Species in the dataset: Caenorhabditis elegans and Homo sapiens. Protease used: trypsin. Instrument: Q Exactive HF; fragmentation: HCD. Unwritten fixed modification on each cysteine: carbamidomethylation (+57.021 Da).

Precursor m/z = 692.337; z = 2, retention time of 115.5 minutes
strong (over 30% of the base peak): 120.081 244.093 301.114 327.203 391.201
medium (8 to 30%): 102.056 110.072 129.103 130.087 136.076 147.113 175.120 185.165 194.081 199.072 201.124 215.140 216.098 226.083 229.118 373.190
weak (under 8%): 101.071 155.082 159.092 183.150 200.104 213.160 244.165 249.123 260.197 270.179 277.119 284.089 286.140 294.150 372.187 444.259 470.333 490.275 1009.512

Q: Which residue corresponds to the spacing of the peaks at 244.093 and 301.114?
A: The gap equals 57.021 and corresponds to glycine (G), which has a residue mass of 57.021.

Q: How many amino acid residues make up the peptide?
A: Length: 12 residues.

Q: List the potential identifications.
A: NEGVEFFAVPM[Oxidation]K (firm, 99%)

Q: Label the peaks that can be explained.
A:
- 102.056: immonium E
- 120.081: immonium F
- 129.103: y1-H2O
- 130.087: y1-NH3
- 147.113: y1
- 201.124: VE-CO internal
- 216.098: a2
- 226.083: b2-H2O
- 229.118: VE internal
- 244.093: b2
- 277.119: y2-NH3
- 284.089: b3-NH3
- 286.140: EGV internal
- 294.150: y2
- 301.114: b3
- 327.203: y3-CH4SO
- 373.190: y3-H2O
- 391.201: y3
- 490.275: y4